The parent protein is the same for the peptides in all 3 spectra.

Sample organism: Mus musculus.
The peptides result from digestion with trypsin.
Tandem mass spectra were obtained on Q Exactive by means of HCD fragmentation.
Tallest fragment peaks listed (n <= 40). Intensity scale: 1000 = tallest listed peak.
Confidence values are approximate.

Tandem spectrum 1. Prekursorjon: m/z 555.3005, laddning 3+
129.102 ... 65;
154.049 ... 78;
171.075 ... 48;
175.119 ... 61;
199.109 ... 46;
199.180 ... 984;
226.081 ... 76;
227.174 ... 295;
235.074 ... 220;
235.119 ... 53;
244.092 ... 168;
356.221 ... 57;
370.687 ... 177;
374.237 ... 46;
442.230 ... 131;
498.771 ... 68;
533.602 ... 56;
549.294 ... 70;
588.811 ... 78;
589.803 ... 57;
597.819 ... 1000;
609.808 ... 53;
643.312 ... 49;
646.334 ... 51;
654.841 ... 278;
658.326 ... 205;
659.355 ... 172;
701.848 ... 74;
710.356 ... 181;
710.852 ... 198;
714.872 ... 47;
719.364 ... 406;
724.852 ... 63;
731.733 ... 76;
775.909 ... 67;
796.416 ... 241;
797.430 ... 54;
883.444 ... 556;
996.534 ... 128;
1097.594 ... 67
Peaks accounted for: 175.119 -> y1 +R; 659.355 -> y4 +QK[GG]N; 796.416 -> y5 +H; 883.444 -> y6 +S; 442.230 -> y6^2; 996.534 -> y7 +I; 498.771 -> y7^2; 1097.594 -> y8 +T; 549.294 -> y8^2; 597.819 -> y9^2 +P; 654.841 -> y10^2 +N; 719.364 -> y11^2 +E; 775.909 -> y12^2 +L; 227.174 -> b2 +LL; 356.221 -> b3 +E; 588.811 -> y9-H2O^2; 646.334 -> y10-NH3^2; 710.356 -> y11-H2O^2; 710.852 -> y11-NH3^2; 199.180 -> a2; 199.109 -> int PT; 226.081 -> int EN-H2O; 244.092 -> int EN
Call: LLENPTISHQK[GG]NR
Probability: 99%

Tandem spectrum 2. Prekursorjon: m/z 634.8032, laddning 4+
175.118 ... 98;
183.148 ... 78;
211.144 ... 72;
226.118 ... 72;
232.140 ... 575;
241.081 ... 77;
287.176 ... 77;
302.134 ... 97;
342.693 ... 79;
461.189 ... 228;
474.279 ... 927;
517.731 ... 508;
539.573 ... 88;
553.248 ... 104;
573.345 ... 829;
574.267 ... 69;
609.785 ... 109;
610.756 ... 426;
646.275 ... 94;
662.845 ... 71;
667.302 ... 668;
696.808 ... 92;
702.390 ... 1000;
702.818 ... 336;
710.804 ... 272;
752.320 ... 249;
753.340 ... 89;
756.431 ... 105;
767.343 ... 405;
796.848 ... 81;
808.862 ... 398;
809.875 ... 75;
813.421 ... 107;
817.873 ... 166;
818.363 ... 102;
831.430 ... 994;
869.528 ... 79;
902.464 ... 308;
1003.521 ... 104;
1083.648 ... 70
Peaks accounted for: 175.118 -> y1 +R; 232.140 -> y2 +G; 474.279 -> y3 +K[GG]; 573.345 -> y4 +V; 287.176 -> y4^2; 702.390 -> y5 +E; 831.430 -> y6 +E; 902.464 -> y7 +A; 1003.521 -> y8 +T; 211.144 -> b2 +LP; 517.731 -> b9^2; 574.267 -> b10^2 +I; 609.785 -> b11^2 +A; 667.302 -> b12^2 +D; 702.818 -> b13^2 +A; 767.343 -> b14^2 +E; 817.873 -> b15^2 +T; 342.693 -> y5-H2O^2; 813.421 -> y6-H2O; 752.320 -> b7-NH3; 808.862 -> b15-H2O^2; 183.148 -> a2; 226.118 -> int PQ; 302.134 -> int AET
Call: LPQEEGDHQIADAETAEEVK[GG]GR
Probability: 99%

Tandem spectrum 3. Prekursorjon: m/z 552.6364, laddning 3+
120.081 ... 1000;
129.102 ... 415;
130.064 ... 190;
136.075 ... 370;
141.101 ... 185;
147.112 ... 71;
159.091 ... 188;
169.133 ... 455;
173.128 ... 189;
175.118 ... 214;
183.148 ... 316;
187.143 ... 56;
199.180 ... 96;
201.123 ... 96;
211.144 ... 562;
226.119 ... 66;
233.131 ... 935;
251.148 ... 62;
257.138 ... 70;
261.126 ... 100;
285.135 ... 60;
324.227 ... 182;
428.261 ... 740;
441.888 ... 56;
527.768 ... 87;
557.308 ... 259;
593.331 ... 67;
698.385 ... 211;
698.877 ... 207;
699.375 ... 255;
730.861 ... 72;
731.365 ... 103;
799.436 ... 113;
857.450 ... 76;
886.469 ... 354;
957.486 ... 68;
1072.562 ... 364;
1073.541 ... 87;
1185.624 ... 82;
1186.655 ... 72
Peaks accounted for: 175.118 -> y1 +R; 428.261 -> y4 +PGV; 557.308 -> y5 +E; 799.436 -> y6 +K[GG]; 886.469 -> y7 +S; 1072.562 -> y8 +W; 1185.624 -> y9 +I; 593.331 -> y9^2; 698.385 -> y11^2 +PL; 261.126 -> b2 +M[Oxidation]L; 857.450 -> b7; 527.768 -> y8-H2O^2; 233.131 -> a2; 183.148 -> int LP-CO; 211.144 -> int LP; 324.227 -> int LPL; 159.091 -> immonium W
Call: M[Oxidation]LPLIWSK[GG]EPGVR
Probability: 99%

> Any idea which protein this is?
Condensin complex subunit 1 (Ncapd2, Q8K2Z4).

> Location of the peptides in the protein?
LLENPTISHQKNR (205-217), LPQEEGDHQIADAETAEEVKGR (496-517), MLPLIWSKEPGVR (668-680).

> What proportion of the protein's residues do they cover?
Coverage = 48/1392 residues = 3%.